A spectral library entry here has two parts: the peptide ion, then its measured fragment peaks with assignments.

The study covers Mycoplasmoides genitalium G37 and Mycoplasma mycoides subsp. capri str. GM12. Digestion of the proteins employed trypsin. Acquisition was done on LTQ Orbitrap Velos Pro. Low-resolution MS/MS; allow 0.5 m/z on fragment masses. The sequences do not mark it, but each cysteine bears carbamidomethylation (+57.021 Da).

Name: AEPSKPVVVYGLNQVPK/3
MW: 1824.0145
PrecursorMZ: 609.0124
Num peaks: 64
244.09 10 y2
244.17 9
574.34 6
574.43 6
585.34 7 y5
585.43 6
598.34 6
598.43 8
598.51 4
619.26 5
619.34 8
619.43 8
619.51 4
645.43 5
645.51 4
698.43 4
698.51 5 y6
707.51 4
729.99 7
755.35 8
755.43 13
755.51 19 y7
755.60 14
791.35 12 b15²⁺
792.10 7
803.52 11
803.60 9
870.51 4
907.52 10 b9
907.60 10
907.68 6
916.52 6
916.60 8
916.68 7
918.34 8
918.43 5
918.52 21 y8
918.60 9
918.68 12
1013.52 8
1017.68 5 y9
1025.68 5
1127.51 7
1127.69 12 b11
1172.68 8
1289.68 5
1482.68 9
1482.85 17 b14
1483.02 15
1520.01 7
1581.86 64
1582.02 87 b15
1582.19 53
1582.35 17
1624.76 20
1624.85 19
1625.02 100 y15
1625.19 80
1625.26 42
1625.36 49
1625.52 35
2373.53 20
2719.29 5
2746.28 7
Conf.: almost certain, 99%